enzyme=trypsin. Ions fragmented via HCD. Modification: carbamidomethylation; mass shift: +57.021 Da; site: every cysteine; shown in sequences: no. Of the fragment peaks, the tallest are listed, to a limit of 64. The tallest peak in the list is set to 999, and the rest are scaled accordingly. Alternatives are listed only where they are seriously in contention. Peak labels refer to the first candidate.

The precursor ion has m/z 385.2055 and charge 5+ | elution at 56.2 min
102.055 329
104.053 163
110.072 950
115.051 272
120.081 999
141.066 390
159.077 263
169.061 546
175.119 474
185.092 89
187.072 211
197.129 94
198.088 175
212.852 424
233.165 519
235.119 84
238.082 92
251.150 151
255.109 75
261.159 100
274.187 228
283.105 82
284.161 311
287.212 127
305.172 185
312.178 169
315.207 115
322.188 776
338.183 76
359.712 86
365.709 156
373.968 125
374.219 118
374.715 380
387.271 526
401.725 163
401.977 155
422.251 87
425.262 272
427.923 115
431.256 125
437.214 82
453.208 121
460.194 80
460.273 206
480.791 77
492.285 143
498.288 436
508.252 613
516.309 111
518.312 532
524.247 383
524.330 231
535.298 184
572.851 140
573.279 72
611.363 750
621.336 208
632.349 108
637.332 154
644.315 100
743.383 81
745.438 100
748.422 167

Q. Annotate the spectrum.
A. 102.055 [a1], 110.072 [H immonium], 159.077 [a2], 169.061 [b2-H2O], 175.119 [y1], 187.072 [b2], 283.105 [b4-H2O], 312.178 [y2], 322.188 [int HLA], 338.183 [int LHS], 365.709 [y6-H2O++], 374.715 [y6++], 422.251 [y7-H2O++], 425.262 [y3], 427.923 [y11+++], 431.256 [y7++], 460.273 [y12+++], 480.791 [y8++], 498.288 [y14+++], 516.309 [y9++], 518.312 [int PHLAV], 524.330 [y4], 572.851 [y10++], 611.363 [y5], 748.422 [y6]

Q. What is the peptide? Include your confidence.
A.
1. EGGGEGGPHLAVLHSVLHR [confident, 99%]